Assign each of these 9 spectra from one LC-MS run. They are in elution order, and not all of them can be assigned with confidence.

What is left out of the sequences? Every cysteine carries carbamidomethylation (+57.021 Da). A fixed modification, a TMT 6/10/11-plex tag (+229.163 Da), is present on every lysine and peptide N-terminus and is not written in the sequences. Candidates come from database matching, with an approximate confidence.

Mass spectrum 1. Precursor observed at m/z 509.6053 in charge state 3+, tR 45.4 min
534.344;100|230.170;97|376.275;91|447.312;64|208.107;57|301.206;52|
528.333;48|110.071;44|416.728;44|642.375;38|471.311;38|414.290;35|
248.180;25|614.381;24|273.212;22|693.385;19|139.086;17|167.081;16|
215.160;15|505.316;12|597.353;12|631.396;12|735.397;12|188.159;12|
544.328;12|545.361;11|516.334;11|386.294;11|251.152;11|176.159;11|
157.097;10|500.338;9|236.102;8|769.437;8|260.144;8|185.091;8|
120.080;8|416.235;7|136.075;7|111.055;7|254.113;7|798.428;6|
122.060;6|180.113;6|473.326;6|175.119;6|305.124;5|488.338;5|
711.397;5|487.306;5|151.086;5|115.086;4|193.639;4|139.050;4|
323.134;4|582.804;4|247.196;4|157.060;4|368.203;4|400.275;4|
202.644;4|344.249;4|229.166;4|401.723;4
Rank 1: ALGGNSS[+79.9663]PSAK 0.75; ALGGNS[+79.9663]SPSAK 0.20
Taxon: Homo sapiens
Explained peaks under the best match: y_1 376.275, y_2 447.312, y_3 534.344, y_4 631.396, b_1 301.206, b_2 414.290, b_3 471.311, b_4 528.333, b_5 642.375, y_3-18 516.334, b_6-18 711.397, b_7-98 798.428, a_1 273.212, a_2 386.294, a_4 500.338, a_5 614.381, int PS-28 157.097, int PS-18 167.081, int PS 185.091, whole tag 230.170

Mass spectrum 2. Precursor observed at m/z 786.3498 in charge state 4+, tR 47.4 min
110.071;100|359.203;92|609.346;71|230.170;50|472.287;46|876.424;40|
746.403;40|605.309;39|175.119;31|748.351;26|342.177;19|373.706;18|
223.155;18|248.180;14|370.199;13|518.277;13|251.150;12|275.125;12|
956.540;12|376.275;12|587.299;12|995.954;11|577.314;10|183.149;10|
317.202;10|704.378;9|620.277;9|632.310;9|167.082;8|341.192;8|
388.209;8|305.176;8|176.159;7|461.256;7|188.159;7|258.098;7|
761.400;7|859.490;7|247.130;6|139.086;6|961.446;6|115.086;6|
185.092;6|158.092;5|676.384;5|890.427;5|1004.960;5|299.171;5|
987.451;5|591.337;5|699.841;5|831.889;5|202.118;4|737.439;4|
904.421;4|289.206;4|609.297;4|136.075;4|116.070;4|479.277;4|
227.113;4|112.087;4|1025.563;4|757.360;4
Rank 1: SGSGSVGN[+0.9840]GSSRY[+79.9663]S[+79.9663]PSQNSPIHHIPSR 0.85
Mods: deamidation on N8, phosphorylation on Y13 and phosphorylation on S14
Intensity explained: 79%
Taxon: Homo sapiens
Stretches of unproven order: G2-S3, G9-R12, Y13-S19, P25-S26
Explained peaks: y_1 175.119, y_3 359.203, y_4 472.287, y_5 609.346, y_5(2+) 305.176, y_6 746.403, y_6(2+) 373.706, y_7 859.490, y_8 956.540, b_1 317.202, b_3 461.256, b_4 518.277, b_5 605.309, b_6 704.378, b_7 761.400, b_8 876.424, b_12(2+) 632.310, y_1-17 158.092, y_3-18 341.192, y_3-17 342.177, y_5-18 591.337, y_9-18 1025.563, b_5-18 587.299, a_1 289.206, a_5 577.314, a_6 676.384, int PS-18 167.082, int PS 185.092, int IH-28 223.155, int HH-28 247.130, int IH 251.150, int HH 275.125, int IHH 388.209, imm H 110.071, imm R-17 112.087, imm Y 136.075, whole tag 230.170

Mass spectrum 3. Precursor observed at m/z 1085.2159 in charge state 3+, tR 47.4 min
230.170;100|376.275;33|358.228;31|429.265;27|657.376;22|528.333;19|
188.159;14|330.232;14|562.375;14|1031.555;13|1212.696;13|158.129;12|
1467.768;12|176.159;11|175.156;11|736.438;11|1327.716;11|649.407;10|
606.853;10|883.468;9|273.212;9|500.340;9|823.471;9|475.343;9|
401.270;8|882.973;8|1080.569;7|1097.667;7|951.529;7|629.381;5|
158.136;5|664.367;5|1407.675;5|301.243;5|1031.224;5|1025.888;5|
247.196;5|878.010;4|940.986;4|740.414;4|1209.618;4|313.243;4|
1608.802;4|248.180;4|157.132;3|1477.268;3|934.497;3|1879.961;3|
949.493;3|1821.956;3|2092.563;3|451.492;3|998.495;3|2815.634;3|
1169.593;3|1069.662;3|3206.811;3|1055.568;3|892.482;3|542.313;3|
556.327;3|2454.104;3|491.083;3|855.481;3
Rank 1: QAVEM[+15.9949]KNDKS[+79.9663]EEEQSSSSVK with an M+1 precursor 0.60; QAVEM[+15.9949]KN[+0.9840]DKS[+79.9663]EEEQSSSSVK 0.40
Taxon: Homo sapiens
Explained peaks under the best match: y_1 376.275, y_2 475.343, y_3 562.375, y_4 649.407, y_5 736.438, y_6 823.471, y_7 951.529, y_8 1080.569, y_9 1209.618, b_1 358.228, b_2 429.265, b_3 528.333, b_4 657.376, y_7-17 934.497, y_11-98 1407.675, y_12-98(2+) 882.973, y_13-98 1879.961, b_5-64 740.414, b_6-64 1097.667, b_10-17(2+) 949.493, a_1 330.232, a_2 401.270, a_3 500.340, a_4 629.381, whole tag 230.170, y_12-98(2+) M+1 883.468

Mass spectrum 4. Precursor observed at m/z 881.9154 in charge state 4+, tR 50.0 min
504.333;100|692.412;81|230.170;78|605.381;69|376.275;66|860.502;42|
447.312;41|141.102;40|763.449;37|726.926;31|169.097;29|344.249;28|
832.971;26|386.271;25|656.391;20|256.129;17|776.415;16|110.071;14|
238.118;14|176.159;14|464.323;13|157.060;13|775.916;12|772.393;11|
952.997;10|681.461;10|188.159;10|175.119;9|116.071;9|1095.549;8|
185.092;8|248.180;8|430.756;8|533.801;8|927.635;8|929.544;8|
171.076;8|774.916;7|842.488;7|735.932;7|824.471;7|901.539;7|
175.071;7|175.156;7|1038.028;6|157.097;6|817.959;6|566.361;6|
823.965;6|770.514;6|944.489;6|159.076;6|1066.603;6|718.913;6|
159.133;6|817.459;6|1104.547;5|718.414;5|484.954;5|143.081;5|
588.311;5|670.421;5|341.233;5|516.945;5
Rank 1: RPTPTFHSSRTSLAGDTS[+79.9663]NSSS[+79.9663]PASTGAK with an M+1 precursor 0.10; RPTPTFHSSRTSLAGDTSNS[+79.9663]SS[+79.9663]PASTGAK with an M+1 precursor 0.10; RPTPTFHSSRTSLAGDTSNSS[+79.9663]S[+79.9663]PASTGAK with an M+1 precursor 0.05; RPTPTFHSSRTSLAGDT[+79.9663]SNSSS[+79.9663]PASTGAK with an M+1 precursor 0.05
Explained peaks under the best match: y_1 376.275, y_2 447.312, y_3 504.333, y_4 605.381, y_5 692.412, y_6 763.449, y_7 860.502, y_7(2+) 430.756, b_1 386.271, b_6 929.544, b_7 1066.603, b_7(2+) 533.801, y_7-18 842.488, b_3-18 566.361, a_6 901.539, int PA-28 141.102, int SS-18 157.060, int AS 159.076, int PA 169.097, int SS 175.071, int PAS-18 238.118, int PAS 256.129, imm H 110.071, whole tag 230.170

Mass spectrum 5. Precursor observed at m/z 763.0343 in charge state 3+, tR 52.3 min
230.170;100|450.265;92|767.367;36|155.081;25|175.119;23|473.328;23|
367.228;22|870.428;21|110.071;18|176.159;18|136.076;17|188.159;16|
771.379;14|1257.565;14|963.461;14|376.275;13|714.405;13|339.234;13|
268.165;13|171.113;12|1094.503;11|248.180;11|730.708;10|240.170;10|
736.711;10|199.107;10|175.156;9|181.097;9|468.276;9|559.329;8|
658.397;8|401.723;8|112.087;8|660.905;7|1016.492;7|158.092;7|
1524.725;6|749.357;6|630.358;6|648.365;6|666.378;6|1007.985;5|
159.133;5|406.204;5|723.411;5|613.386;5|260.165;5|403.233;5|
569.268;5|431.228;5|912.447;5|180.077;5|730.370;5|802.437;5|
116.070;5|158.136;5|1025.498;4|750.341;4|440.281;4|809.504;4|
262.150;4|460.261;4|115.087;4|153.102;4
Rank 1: HTPT[+79.9663]PGIYMGRPTYGSSR 0.50; HT[+79.9663]PTPGIYMGRPTYGSSR 0.50
Taxon: Homo sapiens
Explained peaks under the best match: y_1 175.119, y_2 262.150, y_4 406.204, y_5 569.268, y_7 767.367, y_14(2+) 771.379, b_1 367.228, b_2 468.276, y_1-17 158.092, y_7-18 749.357, y_7-17 750.341, y_9-17 963.461, y_10-17 1094.503, y_11-17 1257.565, y_14-17 1524.725, b_2-18 450.265, b_4-98 648.365, b_6-98 802.437, b_6-98(2+) 401.723, a_1 339.234, a_2 440.281, prec-98(3+) 730.370, int PG 155.081, int GI 171.113, int TP-18 181.097, int TP 199.107, int PGI 268.165, int PGIY 431.228, imm H 110.071, imm R-17 112.087, imm Y 136.076, whole tag 230.170, prec-98(3+) M+1 730.708

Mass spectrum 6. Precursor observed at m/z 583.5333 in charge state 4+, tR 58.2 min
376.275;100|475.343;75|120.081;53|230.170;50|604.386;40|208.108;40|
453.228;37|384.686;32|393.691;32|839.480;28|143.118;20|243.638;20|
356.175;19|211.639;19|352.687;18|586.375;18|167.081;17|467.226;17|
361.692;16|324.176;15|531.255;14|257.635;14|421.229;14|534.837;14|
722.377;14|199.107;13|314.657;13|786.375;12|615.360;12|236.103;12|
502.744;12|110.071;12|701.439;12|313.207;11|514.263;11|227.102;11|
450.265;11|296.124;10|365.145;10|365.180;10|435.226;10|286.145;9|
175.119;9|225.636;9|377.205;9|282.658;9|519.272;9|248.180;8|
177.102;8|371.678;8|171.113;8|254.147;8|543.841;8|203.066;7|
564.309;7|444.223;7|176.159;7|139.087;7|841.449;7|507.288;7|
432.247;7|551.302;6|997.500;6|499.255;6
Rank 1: M[+15.9949]HGGTGFAGIDSSS[+79.9663]PEVK 0.60; M[+15.9949]HGGTGFAGIDS[+79.9663]SSPEVK 0.20; M[+15.9949]HGGTGFAGIDSS[+79.9663]SPEVK 0.15
Taxon: Homo sapiens
Explained peaks under the best match: y_1 376.275, y_2 475.343, y_3 604.386, y_4 701.439, b_1 377.205, b_2 514.263, b_2(2+) 257.635, b_3(2+) 286.145, b_4(2+) 314.657, b_5(2+) 365.180, b_6 786.375, b_6(2+) 393.691, b_7(2+) 467.226, b_8(2+) 502.744, b_9(2+) 531.255, y_3-18 586.375, b_2-64 450.265, b_3-64 507.288, b_4-64 564.309, b_5-18(2+) 356.175, b_6-64 722.377, b_6-18(2+) 384.686, b_9-64 997.500, int GI-28 143.118, int GI 171.113, int PE-28 199.107, int DS 203.066, int PE 227.102, imm H 110.071, imm F 120.081, whole tag 230.170

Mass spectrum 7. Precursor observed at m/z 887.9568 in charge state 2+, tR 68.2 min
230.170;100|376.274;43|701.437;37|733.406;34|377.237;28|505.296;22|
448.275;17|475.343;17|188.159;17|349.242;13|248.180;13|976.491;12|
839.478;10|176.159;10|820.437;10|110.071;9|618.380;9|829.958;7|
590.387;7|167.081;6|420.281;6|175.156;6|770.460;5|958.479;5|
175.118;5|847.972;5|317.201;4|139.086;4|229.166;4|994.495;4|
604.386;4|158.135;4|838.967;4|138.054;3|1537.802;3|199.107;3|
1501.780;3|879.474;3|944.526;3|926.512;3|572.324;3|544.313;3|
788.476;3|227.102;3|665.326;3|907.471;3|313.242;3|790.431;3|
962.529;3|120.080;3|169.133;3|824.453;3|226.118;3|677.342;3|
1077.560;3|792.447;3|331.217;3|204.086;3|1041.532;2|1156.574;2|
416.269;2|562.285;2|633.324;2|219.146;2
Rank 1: FAGIDSSS[+79.9663]PEVK 0.95
Mods: phosphorylation on S8
Intensity explained: 68%
Taxon: Homo sapiens
Stretches of unproven order: none
Explained peaks: y_1 376.274, y_2 475.343, y_3 604.386, y_4 701.437, b_1 377.237, b_2 448.275, b_3 505.296, b_4 618.380, b_5 733.406, b_6 820.437, b_7 907.471, y_5-98 770.460, y_7-98 944.526, b_8-98 976.491, a_1 349.242, a_2 420.281, a_4 590.387, a_6 792.447, a_7 879.474, prec-98(2+) 838.967, int PE-28 199.107, int PE 227.102, imm F 120.080, whole tag 230.170

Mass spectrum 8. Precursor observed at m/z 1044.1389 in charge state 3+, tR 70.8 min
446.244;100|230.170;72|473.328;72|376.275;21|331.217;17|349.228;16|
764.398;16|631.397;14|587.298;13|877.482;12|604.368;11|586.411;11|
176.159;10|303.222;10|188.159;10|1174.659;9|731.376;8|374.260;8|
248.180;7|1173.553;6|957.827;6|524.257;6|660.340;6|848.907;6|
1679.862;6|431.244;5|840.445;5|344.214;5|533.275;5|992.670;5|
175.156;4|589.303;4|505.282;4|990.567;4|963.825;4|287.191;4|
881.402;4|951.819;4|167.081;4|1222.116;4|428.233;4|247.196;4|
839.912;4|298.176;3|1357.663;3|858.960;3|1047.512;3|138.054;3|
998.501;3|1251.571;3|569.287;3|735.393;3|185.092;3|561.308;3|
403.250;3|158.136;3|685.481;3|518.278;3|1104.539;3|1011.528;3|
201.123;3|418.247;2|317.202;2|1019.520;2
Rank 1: TN[+0.9840]S[+79.9663]M[+15.9949]S[+79.9663]SSGLGSPNRSSPSIICMPK 0.35; TNS[+79.9663]M[+15.9949]SSSGLGSPNRSS[+79.9663]PSIICMPK with an M+1 precursor 0.05; TNSM[+15.9949]S[+79.9663]SSGLGSPNRSS[+79.9663]PSIICMPK with an M+1 precursor 0.05; TNS[+79.9663]M[+15.9949]S[+79.9663]SSGLGSPN[+0.9840]RSSPSIICMPK 0.05
Explained peaks under the best match: y_1 376.275, y_2 473.328, y_3 604.368, y_4 764.398, y_5 877.482, y_6 990.567, y_8 1174.659, b_1 331.217, b_2 446.244, b_2-18 428.233, a_1 303.222, a_2 418.247, int SP-18 167.081, int SP 185.092, int SI 201.123, int PSI 298.176, whole tag 230.170

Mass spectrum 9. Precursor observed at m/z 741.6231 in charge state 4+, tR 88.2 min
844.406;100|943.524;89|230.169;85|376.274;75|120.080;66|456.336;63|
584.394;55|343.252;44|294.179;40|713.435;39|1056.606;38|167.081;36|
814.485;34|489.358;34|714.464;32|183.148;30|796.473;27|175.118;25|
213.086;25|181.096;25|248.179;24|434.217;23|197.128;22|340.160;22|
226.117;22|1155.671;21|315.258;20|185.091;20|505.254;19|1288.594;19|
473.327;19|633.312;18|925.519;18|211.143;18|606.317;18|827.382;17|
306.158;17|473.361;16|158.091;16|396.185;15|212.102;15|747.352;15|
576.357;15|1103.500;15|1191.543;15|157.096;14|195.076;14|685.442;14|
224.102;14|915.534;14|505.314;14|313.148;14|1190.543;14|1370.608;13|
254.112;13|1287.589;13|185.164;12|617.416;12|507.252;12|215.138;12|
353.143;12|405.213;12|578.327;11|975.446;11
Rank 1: LLQETELVEPLT[+79.9663]PSGAMPNQAQMR with an M+1 precursor 0.98
Mods: phosphorylation on T12
Intensity explained: 64%
Taxon: Homo sapiens
Stretches of unproven order: E9-T12, G15-A16
Explained peaks: y_1 175.118, y_2 306.158, y_3 434.217, y_4 505.254, y_5 633.312, y_6 747.352, y_7 844.406, y_8 975.446, y_10 1103.500, y_11 1190.543, y_12 1287.589, b_1 343.252, b_2 456.336, b_3 584.394, b_4 713.435, b_5 814.485, b_6 943.524, b_7 1056.606, b_8 1155.671, y_1-17 158.091, y_7-17 827.382, b_5-18 796.473, b_6-18 925.519, a_1 315.258, a_4 685.442, a_6 915.534, int PS-28 157.096, int PS-18 167.081, int PL-28 183.148, int PS 185.091, int PL 211.143, int PN 212.102, int PSGA 313.148, int PNQ 340.160, whole tag 230.169, y_11 M+1 1191.543, y_12 M+1 1288.594

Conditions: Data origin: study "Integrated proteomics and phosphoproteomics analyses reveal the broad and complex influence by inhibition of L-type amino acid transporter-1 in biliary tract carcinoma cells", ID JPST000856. The sample is from Homo sapiens. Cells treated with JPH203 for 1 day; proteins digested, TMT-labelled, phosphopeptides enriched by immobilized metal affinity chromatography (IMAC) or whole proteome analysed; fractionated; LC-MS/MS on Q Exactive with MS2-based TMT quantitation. The sample: strain: KKU-100; material: biliary tract cancer cells; extract: IMAC phosphopeptide enrichment. Digestion protease: trypsin. Mass spectrometer used: Q Exactive.